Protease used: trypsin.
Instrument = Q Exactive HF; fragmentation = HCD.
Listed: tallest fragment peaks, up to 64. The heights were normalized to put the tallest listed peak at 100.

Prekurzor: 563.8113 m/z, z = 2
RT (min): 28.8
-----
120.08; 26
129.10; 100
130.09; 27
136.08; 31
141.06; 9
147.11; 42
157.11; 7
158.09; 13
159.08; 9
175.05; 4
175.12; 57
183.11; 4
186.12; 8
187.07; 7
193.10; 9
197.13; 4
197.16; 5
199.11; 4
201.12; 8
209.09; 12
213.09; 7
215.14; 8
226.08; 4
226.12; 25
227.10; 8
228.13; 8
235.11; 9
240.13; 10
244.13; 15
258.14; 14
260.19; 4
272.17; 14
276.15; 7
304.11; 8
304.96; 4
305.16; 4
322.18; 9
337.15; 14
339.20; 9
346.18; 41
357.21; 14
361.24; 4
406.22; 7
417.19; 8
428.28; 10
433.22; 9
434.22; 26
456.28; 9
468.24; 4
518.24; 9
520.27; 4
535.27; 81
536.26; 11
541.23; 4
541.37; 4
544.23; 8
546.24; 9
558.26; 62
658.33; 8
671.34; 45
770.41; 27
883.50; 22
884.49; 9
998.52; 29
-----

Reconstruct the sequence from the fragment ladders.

Neutral mass 1125.608 Da (precursor m/z 563.8113, 2+).

Take water plus a proton (19.018) as the start and read the y series from the C-terminus:
y1 175.12: +156.10 = R
y3 346.18: +171.06 = perhaps G + N (order unknown)
y5 558.26: +212.08 = perhaps D + P (order unknown)
y6 671.34: +113.08 = L/I
y7 770.41: +99.07 = V
y8 883.50: +113.09 = L/I
y9 998.52: +115.02 = D
The gap from the last y ion to the whole peptide (MH+) is 128.10, which corresponds to K

Starting from a proton (1.007), the b series reads from the N-terminus:
b2 244.13: +243.12 = perhaps D + K, or R + S (order unknown)
b3 357.21: +113.08 = L/I
b4 456.28: +99.07 = V

These steps get as far as KDLVL[gap 212.08][gap 171.06]R, leaving the gaps open. Mass does not tell L from I, so L stands for either.

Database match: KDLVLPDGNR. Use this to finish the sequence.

212.08: PD, 212.080 by calculation
171.06: GN, 171.064 by calculation
Whole peptide: calculated 1125.614 Da, measured 1125.608.

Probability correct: 99%
Fragment annotation: 558.26 y5, 175.12 y1, 671.34 y6, 346.18 y3, 998.52 y9, 770.41 y7, 226.12 b2-H2O, 883.50 y8, 244.13 b2, 357.21 b3, 158.09 y1-NH3, 428.28 a4, 456.28 b4, 339.20 b3-H2O, 227.10 b2-NH3, 157.11 y1-H2O, 541.23 y5-NH3